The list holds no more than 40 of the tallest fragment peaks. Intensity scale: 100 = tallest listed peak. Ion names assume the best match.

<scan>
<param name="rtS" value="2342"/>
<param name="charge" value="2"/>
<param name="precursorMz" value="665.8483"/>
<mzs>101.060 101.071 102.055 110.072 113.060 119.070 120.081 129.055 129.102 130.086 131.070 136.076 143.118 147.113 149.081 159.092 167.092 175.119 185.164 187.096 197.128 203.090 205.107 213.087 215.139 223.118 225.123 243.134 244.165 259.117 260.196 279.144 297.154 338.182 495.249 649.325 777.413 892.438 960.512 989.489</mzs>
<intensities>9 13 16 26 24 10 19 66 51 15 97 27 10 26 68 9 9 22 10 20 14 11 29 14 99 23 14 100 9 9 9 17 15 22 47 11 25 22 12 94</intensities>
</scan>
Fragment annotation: 147.113 = y1 | 260.196 = y2 | 777.413 = y7 | 892.438 = y8 | 989.489 = y9 | 495.249 = y9++ | 243.134 = b2 | 129.102 = y1-H2O | 130.086 = y1-NH3 | 225.123 = b2-H2O | 102.055 = a1 | 215.139 = a2 | 197.128 = int(VP) | 213.087 = int(PD) | 101.071 = immonium Q
Sequence: ELVPDSNSTQLK [99%]
Mods: none
Chemical formula: C56H95N15O22
Theoretical neutral mass: 1329.6776 Da
Precursor mass error: +3.3 ppm
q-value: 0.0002
Protein match: Zinc finger protein 521 (ZNF521, Q96K83)
Taxon: Homo sapiens
Order not shown by the fragments: E1-L2, S6-Q10

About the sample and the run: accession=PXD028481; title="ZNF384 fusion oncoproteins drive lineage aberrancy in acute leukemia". The biological source of the sample is Homo sapiens. Protein digestion was performed with trypsin. Fragmentation by HCD; spectra measured on Q Exactive.